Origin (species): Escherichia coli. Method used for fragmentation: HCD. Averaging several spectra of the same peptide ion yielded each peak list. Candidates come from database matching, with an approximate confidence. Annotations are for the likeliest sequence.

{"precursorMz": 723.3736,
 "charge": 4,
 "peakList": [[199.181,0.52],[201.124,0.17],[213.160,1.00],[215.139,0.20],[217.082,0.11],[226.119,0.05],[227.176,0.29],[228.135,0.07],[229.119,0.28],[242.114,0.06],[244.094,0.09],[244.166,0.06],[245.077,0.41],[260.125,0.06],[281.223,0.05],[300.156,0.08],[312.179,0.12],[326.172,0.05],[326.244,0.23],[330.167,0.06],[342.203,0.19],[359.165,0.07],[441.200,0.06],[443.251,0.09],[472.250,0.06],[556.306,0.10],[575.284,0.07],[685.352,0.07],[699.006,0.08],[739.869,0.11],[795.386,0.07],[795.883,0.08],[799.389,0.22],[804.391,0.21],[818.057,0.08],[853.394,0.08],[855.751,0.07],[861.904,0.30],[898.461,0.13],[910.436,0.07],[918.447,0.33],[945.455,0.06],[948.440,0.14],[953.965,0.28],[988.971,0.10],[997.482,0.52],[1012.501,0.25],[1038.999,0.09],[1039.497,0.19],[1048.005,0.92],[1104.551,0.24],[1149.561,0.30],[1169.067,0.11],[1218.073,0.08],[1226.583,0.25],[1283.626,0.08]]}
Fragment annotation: 199.181: int LL-CO | 213.160: b2 | 215.139: int IT | 217.082: int ES | 227.176: int LL | 229.119: y5^3 | 242.114: int TSA-H2O | 244.094: int NE | 245.077: int DE | 260.125: int TSA | 300.156: y7^3 | 312.179: y2 | 326.244: b3 | 342.203: int LLD | 556.306: y4 | 575.284: y9^2 | 685.352: y5 | 699.006: y18^3 | 739.869: y12^2 | 795.386: y13-H2O^2 | 795.883: y13-NH3^2 | 799.389: y6 | 804.391: y13^2 | 818.057: y21^3 | 853.394: y14-NH3^2 | 855.751: y22^3 | 861.904: y14^2 | 898.461: y7 | 918.447: y15^2 | 945.455: y16-NH3^2 | 953.965: y16^2 | 988.971: y17-NH3^2 | 997.482: y17^2 | 1012.501: y8 | 1038.999: y18-H2O^2 | 1039.497: y18-NH3^2 | 1048.005: y18^2 | 1104.551: y19^2 | 1149.561: y9 | 1169.067: y20^2 | 1218.073: y21-NH3^2 | 1226.583: y21^2
Top candidate: VLLLDEITSALDESNKHNVNEMIHR
ID confidence: 0.99
Calculated monoisotopic mass: 2889.4655 Da | Order not shown by the fragments: V1-L2, S14-K16, M22-I23, H24-R25